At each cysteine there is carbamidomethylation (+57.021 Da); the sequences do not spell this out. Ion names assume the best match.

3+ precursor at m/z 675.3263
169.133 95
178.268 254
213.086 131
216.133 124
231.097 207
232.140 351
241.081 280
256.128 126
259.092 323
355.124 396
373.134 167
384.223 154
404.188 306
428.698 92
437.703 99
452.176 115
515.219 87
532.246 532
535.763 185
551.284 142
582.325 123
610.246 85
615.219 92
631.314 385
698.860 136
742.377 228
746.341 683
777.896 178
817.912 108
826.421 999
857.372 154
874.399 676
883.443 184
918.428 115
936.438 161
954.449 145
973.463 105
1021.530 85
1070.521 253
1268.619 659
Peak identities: 216.13 -> internal-SK | 231.10 -> a2 | 232.14 -> y2 | 241.08 -> b2-H2O | 256.13 -> internal-PAS | 259.09 -> b2 | 355.12 -> b3-H2O | 373.13 -> b3 | 384.22 -> internal-PASK | 404.19 -> y4 | 428.70 -> y8-H2O(2+) | 437.70 -> y8(2+) | 452.18 -> b4-H2O | 515.22 -> y5-NH3 | 532.25 -> y5 | 535.76 -> y10(2+) | 551.28 -> y16(3+) | 582.33 -> internal-PASKPT | 610.25 -> b6-H2O | 631.31 -> y6 | 698.86 -> y13(2+) | 742.38 -> y14(2+) | 746.34 -> y7 | 777.90 -> y15(2+) | 817.91 -> y16-NH3(2+) | 826.42 -> y16(2+) | 857.37 -> y8-NH3 | 874.40 -> y8 | 883.44 -> y17(2+) | 936.44 -> b9-H2O | 954.45 -> b9 | 973.46 -> y9 | 1070.52 -> y10 | 1268.62 -> y12
Top hit: EENPASKPTPVQDVQGDGR (secure)
Mods: none
Error: -1.8 ppm
Matched intensity: 92%
Backbone bonds with an ion: 14 of 18
Order taken from the database: P8-T9, G16-D17, G18-R19

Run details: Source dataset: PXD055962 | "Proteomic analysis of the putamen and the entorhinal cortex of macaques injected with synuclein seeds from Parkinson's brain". Experimental condition: organism: Papio (baboon). The sample was digested using trypsin. Which instrument and fragmentation? Orbitrap Fusion Lumos and HCD.